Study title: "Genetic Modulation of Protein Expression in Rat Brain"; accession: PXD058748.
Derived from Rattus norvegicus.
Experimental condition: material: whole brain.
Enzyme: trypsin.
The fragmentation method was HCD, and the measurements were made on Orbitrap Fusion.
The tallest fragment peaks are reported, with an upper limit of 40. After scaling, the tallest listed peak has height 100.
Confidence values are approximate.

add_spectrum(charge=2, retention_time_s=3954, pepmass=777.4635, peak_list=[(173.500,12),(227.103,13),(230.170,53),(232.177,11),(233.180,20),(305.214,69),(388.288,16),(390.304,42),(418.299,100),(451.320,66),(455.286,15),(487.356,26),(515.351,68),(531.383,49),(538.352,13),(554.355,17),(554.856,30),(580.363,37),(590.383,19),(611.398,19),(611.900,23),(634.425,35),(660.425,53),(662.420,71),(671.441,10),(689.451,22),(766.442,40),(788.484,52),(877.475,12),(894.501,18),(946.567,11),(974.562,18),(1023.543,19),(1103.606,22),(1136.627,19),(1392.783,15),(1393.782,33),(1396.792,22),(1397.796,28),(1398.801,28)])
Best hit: [TMTpro]-LLEQWEK[TMTpro], probability 99%
PTMs: a TMTpro tag on the N-terminus and a TMTpro tag on K7
Precursor mass error: +0.9 ppm
Explained intensity: 50%
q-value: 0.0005
Neutral mass: 1552.912 Da
Residues whose order the peaks leave open: none
Fragment matches: 451.320 y1, 580.363 y2, 766.442 y3, 894.501 y4, 1023.543 y5, 1136.627 y6, 418.299 b1, 531.383 b2, 660.425 b3, 788.484 b4, 974.562 b5, 1103.606 b6, 877.475 y4-17, 390.304 a1, 946.567 a5, 305.214 cleaved tag